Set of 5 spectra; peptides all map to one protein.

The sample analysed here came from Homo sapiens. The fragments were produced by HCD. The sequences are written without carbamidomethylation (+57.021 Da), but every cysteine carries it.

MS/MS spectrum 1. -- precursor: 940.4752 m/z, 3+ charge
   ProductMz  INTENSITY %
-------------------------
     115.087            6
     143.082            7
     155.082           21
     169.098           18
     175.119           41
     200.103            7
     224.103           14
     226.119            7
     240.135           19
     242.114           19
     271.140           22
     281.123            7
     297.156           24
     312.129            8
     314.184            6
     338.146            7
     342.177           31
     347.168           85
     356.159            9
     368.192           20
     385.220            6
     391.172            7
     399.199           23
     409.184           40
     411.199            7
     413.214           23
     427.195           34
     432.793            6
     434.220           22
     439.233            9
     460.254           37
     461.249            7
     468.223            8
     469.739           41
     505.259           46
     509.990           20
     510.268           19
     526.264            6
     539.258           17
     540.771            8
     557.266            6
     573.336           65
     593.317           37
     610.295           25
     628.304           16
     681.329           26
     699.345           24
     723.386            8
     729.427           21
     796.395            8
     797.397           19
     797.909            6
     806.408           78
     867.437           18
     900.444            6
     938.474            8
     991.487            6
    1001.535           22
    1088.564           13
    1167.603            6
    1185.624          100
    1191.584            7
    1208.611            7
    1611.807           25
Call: AAAGAAGSAAPAAAAGAPGSGGAPSGSQGVLIGDR
Probability correct: 99%
Fragment matches: 1185.624 (y12), 347.168 (y3), 806.408 (y18(2+)), 573.336 (y5), 175.119 (y1), 460.254 (y4), 593.317 (y12(2+)), 427.195 (internal PGSGGA), 342.177 (b5), 681.329 (b10-18), 1611.807 (y18), 610.295 (b9-18), 297.156 (internal AGAP), 699.345 (b10), 413.214 (b6), 271.140 (b4), 1001.535 (y10), 155.082 (internal PG), 729.427 (y7), 242.114 (internal PGS), 240.135 (internal AAP), 797.397 (y18-18(2+)), 867.437 (b12), 169.098 (internal AP), 539.258 (b8-18), 628.304 (b9), 224.103 (internal PGS-18), 1088.564 (y11), 439.233 (internal PAAAAG), 356.159 (internal PGSGG), 796.395 (b11), 938.474 (b13), 226.119 (internal GAP), 200.103 (internal AAG), 143.082 (b2), 1208.611 (b17), 1167.603 (y12-18), 797.909 (y18-17(2+)), 991.487 (b14-18), 115.087 (a2), 557.266 (b8), 385.220 (a6), 314.184 (a5)

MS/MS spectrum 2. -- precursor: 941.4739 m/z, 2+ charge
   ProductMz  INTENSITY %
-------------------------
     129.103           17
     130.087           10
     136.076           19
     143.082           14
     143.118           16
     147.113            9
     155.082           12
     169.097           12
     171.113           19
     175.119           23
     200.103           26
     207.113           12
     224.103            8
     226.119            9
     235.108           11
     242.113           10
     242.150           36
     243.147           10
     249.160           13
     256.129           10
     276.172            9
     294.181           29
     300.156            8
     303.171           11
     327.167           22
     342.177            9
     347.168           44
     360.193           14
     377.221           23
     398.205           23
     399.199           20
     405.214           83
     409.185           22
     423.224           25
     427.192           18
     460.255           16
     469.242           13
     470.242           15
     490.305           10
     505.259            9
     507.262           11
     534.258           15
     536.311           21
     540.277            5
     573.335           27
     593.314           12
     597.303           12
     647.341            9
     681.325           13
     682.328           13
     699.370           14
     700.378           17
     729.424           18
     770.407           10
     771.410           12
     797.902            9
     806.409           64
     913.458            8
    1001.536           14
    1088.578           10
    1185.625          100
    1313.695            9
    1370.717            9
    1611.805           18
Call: AAGAPGSGGAPSGSQGVLIGDR
Probability correct: 99%
Fragment matches: 1185.625 (y12), 806.409 (y18(2+)), 347.168 (y3), 573.335 (y5), 200.103 (b3), 175.119 (y1), 427.192 (internal PGSGGA), 1611.805 (y18), 729.424 (y7), 460.255 (y4), 1001.536 (y10), 143.082 (b2), 593.314 (y12(2+)), 256.129 (internal APS), 242.113 (internal PGS), 1088.578 (y11), 797.902 (y18-17(2+)), 1370.717 (y15), 1313.695 (y14), 226.119 (internal GAP), 224.103 (internal PGS-18)

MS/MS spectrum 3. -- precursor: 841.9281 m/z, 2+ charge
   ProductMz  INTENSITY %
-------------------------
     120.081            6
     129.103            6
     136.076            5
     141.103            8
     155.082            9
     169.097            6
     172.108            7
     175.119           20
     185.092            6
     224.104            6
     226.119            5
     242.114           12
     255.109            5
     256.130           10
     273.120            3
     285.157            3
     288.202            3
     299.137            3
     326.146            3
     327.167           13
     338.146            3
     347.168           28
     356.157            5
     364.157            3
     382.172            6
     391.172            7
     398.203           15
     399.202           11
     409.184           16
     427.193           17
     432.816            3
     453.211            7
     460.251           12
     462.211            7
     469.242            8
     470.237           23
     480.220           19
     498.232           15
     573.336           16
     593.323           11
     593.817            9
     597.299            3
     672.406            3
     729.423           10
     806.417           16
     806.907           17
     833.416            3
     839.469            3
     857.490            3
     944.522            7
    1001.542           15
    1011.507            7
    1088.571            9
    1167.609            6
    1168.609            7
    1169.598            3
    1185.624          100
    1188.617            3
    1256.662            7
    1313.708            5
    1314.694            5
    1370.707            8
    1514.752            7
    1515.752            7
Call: APGSGGAPSGSQGVLIGDR
Probability correct: 99%
Fragment matches: 1185.624 (y12), 347.168 (y3), 470.237 (a7), 175.119 (y1), 480.220 (b7-18), 427.193 (b6), 573.336 (y5), 806.417 (y18(2+)), 409.184 (b6-18), 1001.542 (y10), 498.232 (b7), 460.251 (y4), 242.114 (internal PGS), 593.323 (y12(2+)), 399.202 (a6), 729.423 (y7), 256.130 (internal APS), 155.082 (internal PG), 1088.571 (y11), 1370.707 (y15), 141.103 (a2), 1515.752 (y17 M+1), 1514.752 (y17), 1256.662 (y13), 944.522 (y9), 1168.609 (y12-17), 169.097 (b2), 1167.609 (y12-18), 185.092 (internal PS), 224.104 (internal PGS-18), 356.157 (internal PGSGG), 226.119 (b3), 299.137 (internal PGSG), 672.406 (y6), 273.120 (y2-17), 833.416 (p-17(2+)), 857.490 (y8), 839.469 (y8-18), 285.157 (internal QGV)

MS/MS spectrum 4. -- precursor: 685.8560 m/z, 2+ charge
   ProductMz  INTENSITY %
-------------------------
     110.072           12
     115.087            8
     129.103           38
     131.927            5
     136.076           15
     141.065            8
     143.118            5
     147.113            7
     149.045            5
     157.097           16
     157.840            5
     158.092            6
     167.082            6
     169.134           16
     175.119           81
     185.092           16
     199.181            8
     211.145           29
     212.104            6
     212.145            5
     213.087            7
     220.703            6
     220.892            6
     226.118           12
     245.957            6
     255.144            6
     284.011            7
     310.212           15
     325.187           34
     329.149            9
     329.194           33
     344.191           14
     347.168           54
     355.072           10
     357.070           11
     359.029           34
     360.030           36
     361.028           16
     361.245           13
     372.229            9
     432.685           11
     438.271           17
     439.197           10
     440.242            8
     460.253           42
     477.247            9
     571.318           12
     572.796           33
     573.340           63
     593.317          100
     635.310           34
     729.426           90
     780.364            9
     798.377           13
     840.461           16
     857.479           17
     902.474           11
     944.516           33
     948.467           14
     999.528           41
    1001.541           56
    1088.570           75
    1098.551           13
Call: GGAPSGSQGVLIGDR
Probability correct: 99%
Fragment matches: 593.317 (y12(2+)), 729.426 (y7), 175.119 (y1), 1088.570 (y11), 573.340 (y5), 1001.541 (y10), 347.168 (y3), 460.253 (y4), 129.103 (internal GV-28), 944.516 (y9), 857.479 (y8), 157.097 (internal GV), 840.461 (y8-17), 185.092 (internal PS), 798.377 (b10), 226.118 (internal GAP), 329.149 (internal PSGS), 780.364 (b10-18), 167.082 (internal PS-18), 158.092 (a3)

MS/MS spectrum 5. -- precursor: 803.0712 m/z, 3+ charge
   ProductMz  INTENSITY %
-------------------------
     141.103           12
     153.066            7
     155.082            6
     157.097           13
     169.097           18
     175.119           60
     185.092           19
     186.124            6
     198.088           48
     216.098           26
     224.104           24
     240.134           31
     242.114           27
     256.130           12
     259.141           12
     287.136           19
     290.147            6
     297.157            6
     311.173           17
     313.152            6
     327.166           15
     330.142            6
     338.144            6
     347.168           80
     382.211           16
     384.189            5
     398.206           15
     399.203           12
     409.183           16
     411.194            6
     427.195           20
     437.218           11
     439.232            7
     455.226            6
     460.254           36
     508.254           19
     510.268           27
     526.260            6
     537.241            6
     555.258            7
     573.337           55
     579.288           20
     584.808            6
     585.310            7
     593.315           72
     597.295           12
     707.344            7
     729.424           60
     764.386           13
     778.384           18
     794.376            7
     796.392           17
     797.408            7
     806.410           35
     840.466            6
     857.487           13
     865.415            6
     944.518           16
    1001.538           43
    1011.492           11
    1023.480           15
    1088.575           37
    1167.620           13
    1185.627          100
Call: GSAAPAAAAGAPGSGGAPSGSQGVLIGDR
Probability correct: 99%
Fragment matches: 1185.627 (y12), 347.168 (y3), 593.315 (y12(2+)), 729.424 (y7), 175.119 (y1), 573.337 (y5), 198.088 (b3-18), 1001.538 (y10), 1088.575 (y11), 460.254 (y4), 806.410 (y18(2+)), 240.134 (internal AAP), 242.114 (internal PGS), 216.098 (b3), 224.104 (internal PGS-18), 427.195 (internal PGSGGA), 579.288 (b8-18), 287.136 (b4), 185.092 (internal PS), 508.254 (b7-18), 778.384 (b11-18), 169.097 (internal AP), 311.173 (internal AAPA), 796.392 (b11), 944.518 (y9), 382.211 (internal PAAAA), 327.166 (internal SAAP), 1167.620 (y12-18), 857.487 (y8), 157.097 (internal GV), 259.141 (a4), 597.295 (b8), 141.103 (internal AP-28), 256.130 (internal APS), 437.218 (b6-18), 585.310 (y12-17(2+) M+1), 439.232 (internal PAAAAG), 707.344 (b10-18), 155.082 (internal PG), 526.260 (b7), 840.466 (y8-17), 330.142 (y3-17), 455.226 (b6), 313.152 (internal APGS), 584.808 (y12-17(2+)), 290.147 (y2), 297.157 (internal AGAP), 384.189 (b5)

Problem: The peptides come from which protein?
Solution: Cyclin-L2 (CCNL2, Q96S94).

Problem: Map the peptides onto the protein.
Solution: AAAGAAGSAAPAAAAGAPGSGGAPSGSQGVLIGDR (6-40), GSAAPAAAAGAPGSGGAPSGSQGVLIGDR (12-40), AAGAPGSGGAPSGSQGVLIGDR (19-40), APGSGGAPSGSQGVLIGDR (22-40), GGAPSGSQGVLIGDR (26-40).

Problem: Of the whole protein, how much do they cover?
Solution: A total of 35 of 520 residues (7%).